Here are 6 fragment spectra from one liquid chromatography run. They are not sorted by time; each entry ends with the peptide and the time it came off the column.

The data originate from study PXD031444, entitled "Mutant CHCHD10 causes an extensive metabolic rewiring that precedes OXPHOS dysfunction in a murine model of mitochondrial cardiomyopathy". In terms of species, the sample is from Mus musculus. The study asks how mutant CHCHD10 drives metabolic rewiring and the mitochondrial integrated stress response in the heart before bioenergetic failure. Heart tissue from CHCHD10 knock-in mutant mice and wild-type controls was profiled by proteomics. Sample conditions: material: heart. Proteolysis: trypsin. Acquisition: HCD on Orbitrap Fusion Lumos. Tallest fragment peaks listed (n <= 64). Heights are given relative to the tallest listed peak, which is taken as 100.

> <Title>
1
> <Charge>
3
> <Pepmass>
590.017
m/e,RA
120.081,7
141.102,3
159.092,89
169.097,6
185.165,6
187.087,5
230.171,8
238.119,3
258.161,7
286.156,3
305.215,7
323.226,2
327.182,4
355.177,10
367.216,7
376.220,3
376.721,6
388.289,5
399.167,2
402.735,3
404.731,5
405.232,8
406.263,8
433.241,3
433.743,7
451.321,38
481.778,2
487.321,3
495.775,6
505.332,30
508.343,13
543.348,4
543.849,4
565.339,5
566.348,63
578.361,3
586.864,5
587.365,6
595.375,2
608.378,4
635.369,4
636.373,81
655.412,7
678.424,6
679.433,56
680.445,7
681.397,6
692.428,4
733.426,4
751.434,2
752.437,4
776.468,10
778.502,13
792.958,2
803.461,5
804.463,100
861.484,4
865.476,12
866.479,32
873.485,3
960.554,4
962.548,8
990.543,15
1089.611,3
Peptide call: (+304.21)-TVMPAWVIDK(+304.21)
Confidence in the match: high, 99%
What each peak is:
internal PA-CO 141.10
W immonium 159.09
internal PA 169.10
internal WV-CO 258.16
internal WV 286.16
tag ion 305.22
internal PAW 355.18
b1 406.26
y1 451.32
b2-H2O 487.32
b2 505.33
y2 566.35
a3 608.38
b3 636.37
y3 679.43
b4 733.43
a5 776.47
y4 778.50
b5 804.46
a6 962.55
b6 990.54
b7 1089.61
Elution time: 81.3 minutes

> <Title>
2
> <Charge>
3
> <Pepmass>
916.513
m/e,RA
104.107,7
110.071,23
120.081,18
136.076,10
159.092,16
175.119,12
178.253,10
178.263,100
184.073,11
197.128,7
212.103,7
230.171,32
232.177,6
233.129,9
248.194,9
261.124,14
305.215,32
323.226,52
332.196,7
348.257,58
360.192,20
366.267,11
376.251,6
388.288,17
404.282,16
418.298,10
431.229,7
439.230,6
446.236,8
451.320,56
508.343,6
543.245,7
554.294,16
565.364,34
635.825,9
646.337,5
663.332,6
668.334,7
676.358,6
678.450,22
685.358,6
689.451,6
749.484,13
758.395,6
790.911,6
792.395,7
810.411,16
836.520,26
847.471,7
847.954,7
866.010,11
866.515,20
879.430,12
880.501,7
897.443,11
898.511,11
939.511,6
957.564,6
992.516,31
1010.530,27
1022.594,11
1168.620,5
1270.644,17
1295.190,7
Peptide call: SLTHTQAASLPYVALTAWSAINK(+304.21)
Confidence in the match: high, 99%
What each peak is:
H immonium 110.07
Y immonium 136.08
W immonium 159.09
tag ion 305.22
internal PYV 360.19
internal PYVA 431.23
b4 439.23
y1 451.32
b11^2 554.29
y2 565.36
b12^2 635.83
b6 668.33
b13-H2O^2 676.36
y3 678.45
b13^2 685.36
y4 749.48
b8-H2O 792.40
b8 810.41
y5 836.52
b9-H2O 879.43
b9 897.44
b10-H2O 992.52
b10 1010.53
y6 1022.59
b12 1270.64
Elution time: 99.1 minutes

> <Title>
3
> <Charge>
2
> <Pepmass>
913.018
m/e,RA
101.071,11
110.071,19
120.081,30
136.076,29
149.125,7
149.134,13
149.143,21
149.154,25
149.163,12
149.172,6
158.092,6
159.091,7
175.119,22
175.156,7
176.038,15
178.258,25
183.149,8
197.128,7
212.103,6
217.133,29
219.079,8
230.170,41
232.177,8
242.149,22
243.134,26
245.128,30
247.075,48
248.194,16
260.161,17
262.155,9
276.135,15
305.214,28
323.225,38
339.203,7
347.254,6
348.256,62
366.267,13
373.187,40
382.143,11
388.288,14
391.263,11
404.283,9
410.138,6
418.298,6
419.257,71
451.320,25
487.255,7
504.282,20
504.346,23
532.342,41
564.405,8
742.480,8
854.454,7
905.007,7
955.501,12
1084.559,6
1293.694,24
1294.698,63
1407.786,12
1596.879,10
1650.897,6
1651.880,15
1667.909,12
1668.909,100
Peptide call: (+304.21)-NLPIQTFSALNFR
Confidence in the match: high, 99%
What each peak is:
Q immonium 101.07
F immonium 120.08
y1-NH3 158.09
y1 175.12
tag ion 305.21
internal PIQ 339.20
a1 391.26
b1 419.26
a2 504.35
b2 532.34
b4 742.48
y7 854.45
y8 955.50
y11 1293.69
Elution time: 90.4 minutes

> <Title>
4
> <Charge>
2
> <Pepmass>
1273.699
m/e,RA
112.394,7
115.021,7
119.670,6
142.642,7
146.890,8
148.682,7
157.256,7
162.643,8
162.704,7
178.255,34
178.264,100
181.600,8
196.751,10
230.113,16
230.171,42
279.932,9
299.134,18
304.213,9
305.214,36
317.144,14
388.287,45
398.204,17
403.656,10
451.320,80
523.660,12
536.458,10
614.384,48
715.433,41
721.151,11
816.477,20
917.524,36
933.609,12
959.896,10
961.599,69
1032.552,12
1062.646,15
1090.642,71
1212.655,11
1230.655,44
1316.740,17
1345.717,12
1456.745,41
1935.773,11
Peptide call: TQSVLK(+304.21)EPEPTDTTTYK(+304.21)
Confidence in the match: high, 99%
What each peak is:
b2 230.11
b3-H2O 299.13
tag ion 305.21
b3 317.14
b4-H2O 398.20
y1 451.32
y2 614.38
y3 715.43
y4 816.48
y5 917.52
a6 933.61
b6 961.60
y6 1032.55
a7 1062.65
b7 1090.64
y8 1230.66
b9 1316.74
y10 1456.75
Elution time: 40.4 minutes

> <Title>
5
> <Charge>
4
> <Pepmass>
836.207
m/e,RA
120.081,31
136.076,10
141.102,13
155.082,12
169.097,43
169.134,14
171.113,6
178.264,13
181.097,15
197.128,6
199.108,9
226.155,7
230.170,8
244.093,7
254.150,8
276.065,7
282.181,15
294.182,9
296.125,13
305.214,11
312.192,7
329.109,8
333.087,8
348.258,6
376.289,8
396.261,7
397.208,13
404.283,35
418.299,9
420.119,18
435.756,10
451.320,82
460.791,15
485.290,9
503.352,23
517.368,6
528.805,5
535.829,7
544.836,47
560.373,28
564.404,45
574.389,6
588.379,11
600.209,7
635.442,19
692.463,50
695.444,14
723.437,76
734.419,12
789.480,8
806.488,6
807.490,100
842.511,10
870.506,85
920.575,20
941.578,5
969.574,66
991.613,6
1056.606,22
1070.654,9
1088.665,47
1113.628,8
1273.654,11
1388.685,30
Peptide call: (+304.21)-VVGYFVSGC(+57.02)DPTIMGIGPVPAIN(+0.98)GALK(+304.21)
Confidence in the match: high, 99%
What each peak is:
F immonium 120.08
Y immonium 136.08
internal PA-CO 141.10
internal GP 155.08
internal PA 169.10
internal PV-CO 169.13
internal GI 171.11
internal PT-H2O 181.10
internal PV 197.13
internal PT 199.11
internal N(+0.98)GA 244.09
internal GPV 254.15
internal C(+57.02)D 276.07
internal PAI 282.18
internal PVP 294.18
tag ion 305.21
internal PTI 312.19
internal GC(+57.02)D 333.09
a1 376.29
internal PAIN(+0.98) 397.21
b1 404.28
internal SGC(+57.02)D 420.12
y1 451.32
y6^2 460.79
b2 503.35
y8^2 544.84
b3 560.37
y2 564.40
y3 635.44
y4 692.46
a4 695.44
b4 723.44
y5 807.49
a5 842.51
b5 870.51
y6 920.58
a6 941.58
b6 969.57
y7 991.61
b7 1056.61
y8 1088.67
b8 1113.63
b9 1273.65
b10 1388.69
Elution time: 113.1 minutes

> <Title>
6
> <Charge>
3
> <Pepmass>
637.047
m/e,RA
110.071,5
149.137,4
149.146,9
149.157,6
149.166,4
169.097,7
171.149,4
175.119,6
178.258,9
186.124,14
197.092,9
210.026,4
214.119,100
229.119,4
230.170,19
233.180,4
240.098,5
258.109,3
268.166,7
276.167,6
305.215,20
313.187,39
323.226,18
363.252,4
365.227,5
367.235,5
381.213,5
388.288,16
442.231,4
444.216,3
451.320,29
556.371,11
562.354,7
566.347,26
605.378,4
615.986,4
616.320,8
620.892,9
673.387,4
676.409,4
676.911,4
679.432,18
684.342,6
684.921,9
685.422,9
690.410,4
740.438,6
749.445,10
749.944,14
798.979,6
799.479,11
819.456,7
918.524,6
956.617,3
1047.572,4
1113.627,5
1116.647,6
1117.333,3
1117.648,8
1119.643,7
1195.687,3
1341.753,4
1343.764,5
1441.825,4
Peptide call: VNVVEQEK(+304.21)IDK(+304.21)
Confidence in the match: high, 99%
What each peak is:
a2 186.12
b2-NH3 197.09
b2 214.12
internal VE 229.12
internal EQ-H2O 240.10
internal EQ 258.11
tag ion 305.22
b3 313.19
internal NVVE 442.23
y1 451.32
y4^2 556.37
internal EK(+304.21) 562.35
y2 566.35
y5^2 620.89
y6-NH3^2 676.41
y6-NH3^2+i 676.91
y3 679.43
y6^2 684.92
y6^2+i 685.42
internal QEK(+304.21) 690.41
y7-H2O^2 740.44
y7^2 749.45
y7^2+i 749.94
y8^2 798.98
y8^2+i 799.48
internal EQEK(+304.21) 819.46
Elution time: 34.3 minutes